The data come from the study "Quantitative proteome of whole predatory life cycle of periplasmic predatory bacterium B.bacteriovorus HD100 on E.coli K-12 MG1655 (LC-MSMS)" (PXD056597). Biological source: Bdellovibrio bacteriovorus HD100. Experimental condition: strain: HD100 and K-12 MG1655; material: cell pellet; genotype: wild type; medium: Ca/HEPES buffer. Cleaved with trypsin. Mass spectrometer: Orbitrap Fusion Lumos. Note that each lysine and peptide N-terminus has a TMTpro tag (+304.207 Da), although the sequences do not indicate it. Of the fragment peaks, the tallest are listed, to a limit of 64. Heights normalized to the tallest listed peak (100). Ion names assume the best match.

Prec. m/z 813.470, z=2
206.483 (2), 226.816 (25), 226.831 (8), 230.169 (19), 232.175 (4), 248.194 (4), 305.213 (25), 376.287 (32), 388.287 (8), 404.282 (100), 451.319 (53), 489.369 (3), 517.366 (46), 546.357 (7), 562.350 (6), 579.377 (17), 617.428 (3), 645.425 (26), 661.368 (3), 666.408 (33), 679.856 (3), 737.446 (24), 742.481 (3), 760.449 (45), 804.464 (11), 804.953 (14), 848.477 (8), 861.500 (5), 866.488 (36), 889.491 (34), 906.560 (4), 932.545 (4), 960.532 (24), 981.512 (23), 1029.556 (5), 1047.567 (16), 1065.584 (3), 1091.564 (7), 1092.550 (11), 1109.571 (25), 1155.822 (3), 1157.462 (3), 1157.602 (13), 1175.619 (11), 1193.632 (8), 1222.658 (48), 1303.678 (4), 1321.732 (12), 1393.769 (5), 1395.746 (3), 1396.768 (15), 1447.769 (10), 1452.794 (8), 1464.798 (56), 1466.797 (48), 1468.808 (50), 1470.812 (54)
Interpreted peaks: 451.319 y1, 579.377 y2, 666.408 y3, 737.446 y4, 866.488 y5, 981.512 y6, 1109.571 y7, 1222.658 y8, 404.282 b1, 517.366 b2, 645.425 b3, 760.449 b4, 889.491 b5, 960.532 b6, 1047.567 b7, 1175.619 b8, 562.350 y2-NH3, 848.477 y5-H2O, 1091.564 y7-H2O, 1092.550 y7-NH3, 1029.556 b7-H2O, 1157.602 b8-H2O, 376.287 a1, 489.369 a2, 617.428 a3, 861.500 a5, 804.464 precursor-H2O++, 804.953 precursor-NH3++, 305.213 whole tag
Suggested sequence: VIQDEASQK - 99%
Formula: C58[13C]14H122N14[15N]4O23 | Calculated mass: 1624.9281 Da | Intensity explained: 65% | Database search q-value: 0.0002 | Protein match: DUF2066 domain-containing protein (Bd2077, Q6MLD5) | Residues: 46-54 | Precursor neutral mass: 1624.925 Da | Stretches of unproven order: none